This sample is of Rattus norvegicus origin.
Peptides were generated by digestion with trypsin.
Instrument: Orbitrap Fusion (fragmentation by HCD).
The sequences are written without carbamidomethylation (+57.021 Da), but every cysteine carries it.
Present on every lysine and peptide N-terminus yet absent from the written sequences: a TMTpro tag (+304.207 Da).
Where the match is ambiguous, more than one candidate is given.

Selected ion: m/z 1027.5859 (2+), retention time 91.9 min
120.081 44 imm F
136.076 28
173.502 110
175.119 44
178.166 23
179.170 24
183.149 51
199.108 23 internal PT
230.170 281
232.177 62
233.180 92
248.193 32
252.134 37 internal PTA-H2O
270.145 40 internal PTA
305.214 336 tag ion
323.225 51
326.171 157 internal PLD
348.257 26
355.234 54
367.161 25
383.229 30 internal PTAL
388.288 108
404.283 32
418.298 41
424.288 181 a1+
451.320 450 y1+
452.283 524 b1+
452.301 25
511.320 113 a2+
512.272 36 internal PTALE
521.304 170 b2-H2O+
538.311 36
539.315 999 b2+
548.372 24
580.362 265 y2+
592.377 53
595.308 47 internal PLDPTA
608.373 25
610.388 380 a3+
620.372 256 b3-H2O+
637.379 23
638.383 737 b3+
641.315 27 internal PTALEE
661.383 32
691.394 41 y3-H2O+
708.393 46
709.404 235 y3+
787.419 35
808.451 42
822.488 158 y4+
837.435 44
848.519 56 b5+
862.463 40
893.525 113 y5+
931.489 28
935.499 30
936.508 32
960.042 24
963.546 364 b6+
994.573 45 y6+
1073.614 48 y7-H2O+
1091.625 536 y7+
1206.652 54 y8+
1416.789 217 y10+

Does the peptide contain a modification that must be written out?
No, nothing to report.

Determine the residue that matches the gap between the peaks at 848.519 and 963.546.
Difference 115.027, in line with aspartate (D) (residue mass 115.027).

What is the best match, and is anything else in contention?
1) FSVPLDPTALEEK | very high